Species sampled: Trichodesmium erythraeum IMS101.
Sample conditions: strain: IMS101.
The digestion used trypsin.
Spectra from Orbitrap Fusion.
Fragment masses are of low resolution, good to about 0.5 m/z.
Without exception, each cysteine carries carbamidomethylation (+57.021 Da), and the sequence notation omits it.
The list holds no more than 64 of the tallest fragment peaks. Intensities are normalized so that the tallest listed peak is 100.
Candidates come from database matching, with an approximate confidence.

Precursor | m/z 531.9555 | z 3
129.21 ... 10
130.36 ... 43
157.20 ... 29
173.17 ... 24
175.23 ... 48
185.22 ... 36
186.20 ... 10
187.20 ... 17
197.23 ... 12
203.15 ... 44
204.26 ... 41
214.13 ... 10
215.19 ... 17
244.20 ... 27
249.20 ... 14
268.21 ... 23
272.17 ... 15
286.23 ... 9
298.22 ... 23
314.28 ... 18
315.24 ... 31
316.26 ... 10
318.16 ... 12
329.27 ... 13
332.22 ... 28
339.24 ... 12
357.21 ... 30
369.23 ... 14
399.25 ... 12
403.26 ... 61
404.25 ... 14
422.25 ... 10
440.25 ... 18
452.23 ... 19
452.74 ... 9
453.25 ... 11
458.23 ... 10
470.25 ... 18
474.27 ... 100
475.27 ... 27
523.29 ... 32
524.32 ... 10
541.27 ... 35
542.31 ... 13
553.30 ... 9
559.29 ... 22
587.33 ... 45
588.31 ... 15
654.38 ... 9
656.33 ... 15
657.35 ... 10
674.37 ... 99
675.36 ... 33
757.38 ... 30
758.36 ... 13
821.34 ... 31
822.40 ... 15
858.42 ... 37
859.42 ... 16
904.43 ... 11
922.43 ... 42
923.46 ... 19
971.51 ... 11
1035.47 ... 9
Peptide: TTLTAAITM(ox)SLAAQGK
Est. probability: 0.99
Other contenders: none close
PTMs: oxidation on M9
Calculated mass: 1592.8444 Da
Precursor error: +0.2 ppm
Matched intensity: 52%
Source protein: Elongation factor Tu (tuf, Q118Z2)
Organism: Trichodesmium erythraeum
Residues whose order the peaks leave open: L3-A6, Q14-K16
Explained peaks:
129.21 ... 10 "?"
130.36 ... 43 "?"
157.20 ... 29 "?"
173.17 ... 24 "?"
175.23 ... 48 "a2"
185.22 ... 36 "?"
186.20 ... 10 "?"
187.20 ... 17 "?"
197.23 ... 12 "?"
203.15 ... 44 "b2"
204.26 ... 41 "?"
214.13 ... 10 "?"
215.19 ... 17 "?"
244.20 ... 27 "?"
249.20 ... 14 "?"
268.21 ... 23 "?"
272.17 ... 15 "?"
286.23 ... 9 "?"
298.22 ... 23 "b3-H2O"
314.28 ... 18 "?"
315.24 ... 31 "?"
316.26 ... 10 "?"
318.16 ... 12 "?"
329.27 ... 13 "?"
332.22 ... 28 "y3"
339.24 ... 12 "?"
357.21 ... 30 "?"
369.23 ... 14 "?"
399.25 ... 12 "b4-H2O"
403.26 ... 61 "y4"
404.25 ... 14 "y4 13C"
422.25 ... 10 "?"
440.25 ... 18 "?"
452.23 ... 19 "?"
452.74 ... 9 "?"
453.25 ... 11 "?"
458.23 ... 10 "?"
470.25 ... 18 "b5-H2O"
474.27 ... 100 "y5"
475.27 ... 27 "y5 13C"
523.29 ... 32 "?"
524.32 ... 10 "?"
541.27 ... 35 "b6-H2O"
542.31 ... 13 "b6-H2O 13C"
553.30 ... 9 "?"
559.29 ... 22 "b6"
587.33 ... 45 "y6"
588.31 ... 15 "y6 13C"
654.38 ... 9 "b7-H2O"
656.33 ... 15 "y7-H2O"
657.35 ... 10 "?"
674.37 ... 99 "y7"
675.36 ... 33 "y7 13C"
757.38 ... 30 "?"
758.36 ... 13 "?"
821.34 ... 31 "y8"
822.40 ... 15 "y8 13C"
858.42 ... 37 "?"
859.42 ... 16 "?"
904.43 ... 11 "y9-H2O"
922.43 ... 42 "y9"
923.46 ... 19 "y9 13C"
971.51 ... 11 "?"
1035.47 ... 9 "y10"